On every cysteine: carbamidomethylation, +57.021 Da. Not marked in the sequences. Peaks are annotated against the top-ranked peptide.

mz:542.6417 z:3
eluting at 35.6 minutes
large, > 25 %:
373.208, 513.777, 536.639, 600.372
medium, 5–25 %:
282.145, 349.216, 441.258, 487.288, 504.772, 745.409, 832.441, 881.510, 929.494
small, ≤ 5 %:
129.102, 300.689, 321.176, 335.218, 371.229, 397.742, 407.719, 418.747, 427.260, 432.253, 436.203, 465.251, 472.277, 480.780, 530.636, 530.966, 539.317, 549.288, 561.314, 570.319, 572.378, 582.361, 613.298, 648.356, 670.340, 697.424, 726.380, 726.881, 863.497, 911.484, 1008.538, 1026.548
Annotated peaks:
129.102  y1-18
282.145  int(PPS)
300.689  b6^2
321.176  y3
349.216  b7^2
371.229  int(SGLL)
373.208  y7^2
397.742  b8^2
407.719  y8-18^2
432.253  b9-18^2
436.203  y4
441.258  b9^2
465.251  y9^2
480.780  b10-18^2
487.288  b5
504.772  y10-18^2
513.777  y10^2
536.639  prec-18^3
539.317  b11^2
549.288  y5
561.314  y11-18^2
570.319  y11^2
572.378  a6
582.361  b6-18
600.372  b6
648.356  y6
697.424  b7
745.409  y7
832.441  y8
863.497  b9-18
881.510  b9
911.484  y9-18
929.494  y9
1008.538  y10-18
1026.548  y10
Best candidate: KTSGLLPPSPVLDSSK - almost certain, 99%
Elemental formula: C72H124N18O24 | Mass error: -0.2 ppm | Cleavages seen: 9 of 15 | Order taken from the database: K1-L5, S14-K16

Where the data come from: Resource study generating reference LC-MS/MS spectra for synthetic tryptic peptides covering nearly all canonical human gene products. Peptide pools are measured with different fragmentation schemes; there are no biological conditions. The peptide ions were fragmented by HCD. Sample: chemically synthesised peptides.